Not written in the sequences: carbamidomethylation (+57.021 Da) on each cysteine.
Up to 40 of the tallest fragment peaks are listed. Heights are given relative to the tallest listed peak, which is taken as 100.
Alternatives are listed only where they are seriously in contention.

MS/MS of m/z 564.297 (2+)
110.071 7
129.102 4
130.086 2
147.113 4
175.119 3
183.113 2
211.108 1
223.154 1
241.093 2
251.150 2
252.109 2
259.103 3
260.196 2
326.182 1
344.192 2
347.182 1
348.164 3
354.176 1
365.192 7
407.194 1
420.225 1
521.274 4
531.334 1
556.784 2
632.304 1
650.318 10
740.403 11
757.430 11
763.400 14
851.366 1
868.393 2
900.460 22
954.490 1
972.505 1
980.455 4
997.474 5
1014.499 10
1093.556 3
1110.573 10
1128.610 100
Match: INHLETCLK
Confidence in the match: firm
Alternative assignments: n/a
Formula: C48H82N14O15S
Monoisotopic mass: 1126.5805 Da
Cleavages seen: 8 of 8
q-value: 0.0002
Residues the ladder does not order: none
Marked peaks: 110.071 = H immonium, 129.102 = y1-H2O, 130.086 = y1-NH3, 147.113 = y1, 211.108 = b2-NH3, 260.196 = y2, 347.182 = b3-H2O, 348.164 = b3-NH3, 365.192 = b3, 420.225 = y3, 521.274 = y4, 632.304 = y5-H2O, 650.318 = y5, 763.400 = y6, 851.366 = b7-NH3, 868.393 = b7, 900.460 = y7, 997.474 = y8-NH3, 1014.499 = y8

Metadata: The peptides result from digestion with trypsin. MS used: Orbitrap Fusion Lumos.